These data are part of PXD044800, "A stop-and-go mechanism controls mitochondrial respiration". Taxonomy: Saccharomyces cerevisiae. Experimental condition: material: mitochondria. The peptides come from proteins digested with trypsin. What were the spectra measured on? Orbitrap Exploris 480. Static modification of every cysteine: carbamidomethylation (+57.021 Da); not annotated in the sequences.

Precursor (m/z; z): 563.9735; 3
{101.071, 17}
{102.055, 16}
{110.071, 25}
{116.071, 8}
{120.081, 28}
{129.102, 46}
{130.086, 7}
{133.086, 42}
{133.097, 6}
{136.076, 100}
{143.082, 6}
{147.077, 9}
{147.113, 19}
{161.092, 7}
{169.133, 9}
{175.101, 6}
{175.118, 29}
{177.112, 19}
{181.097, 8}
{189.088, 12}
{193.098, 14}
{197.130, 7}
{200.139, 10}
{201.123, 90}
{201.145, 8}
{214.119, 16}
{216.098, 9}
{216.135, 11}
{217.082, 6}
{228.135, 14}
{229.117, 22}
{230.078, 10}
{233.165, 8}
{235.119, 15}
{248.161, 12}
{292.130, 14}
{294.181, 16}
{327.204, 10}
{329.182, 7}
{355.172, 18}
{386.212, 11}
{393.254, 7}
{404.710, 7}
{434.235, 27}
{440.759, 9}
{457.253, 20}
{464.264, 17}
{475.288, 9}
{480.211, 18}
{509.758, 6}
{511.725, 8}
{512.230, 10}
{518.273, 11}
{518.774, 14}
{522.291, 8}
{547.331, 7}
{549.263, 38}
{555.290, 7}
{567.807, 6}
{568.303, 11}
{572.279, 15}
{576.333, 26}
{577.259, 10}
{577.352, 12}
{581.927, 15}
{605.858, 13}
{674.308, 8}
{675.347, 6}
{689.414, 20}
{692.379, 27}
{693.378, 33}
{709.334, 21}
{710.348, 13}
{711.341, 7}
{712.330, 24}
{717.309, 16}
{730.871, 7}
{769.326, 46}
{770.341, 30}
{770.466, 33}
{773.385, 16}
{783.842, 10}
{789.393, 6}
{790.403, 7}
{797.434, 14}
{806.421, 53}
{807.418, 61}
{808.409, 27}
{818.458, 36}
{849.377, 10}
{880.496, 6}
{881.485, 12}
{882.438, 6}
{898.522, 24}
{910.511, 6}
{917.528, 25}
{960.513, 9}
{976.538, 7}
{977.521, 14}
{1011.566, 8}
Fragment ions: y1 at 147.113 | y2 at 248.161 | y4 at 475.288 | y5 at 576.333 | y6 at 689.414 | y7 at 818.458 | y8 at 917.528 | y11 2+ at 605.858 | b2 at 189.088 | b4 at 480.211 | b5 at 577.259 | b6 at 674.308 | b7 at 773.385 | y1-H2O at 129.102 | y1-NH3 at 130.086 | y2-NH3 2+ at 116.071 | a2 at 161.092 | imm Q at 101.071 | imm E at 102.055 | imm Y at 136.076
First choice: STYQPPVVEITNITK (99%)
Chemical formula: C76H124N18O25
Monoisotopic mass: 1688.8985 Da
Share of listed intensity explained: 24%
Bonds covered: 11 of 14
Neutral mass: 1688.899 Da
Termini: one end was not made by the enzyme
Order not shown by the fragments: S1-T2, Y3-Q4, N12-I13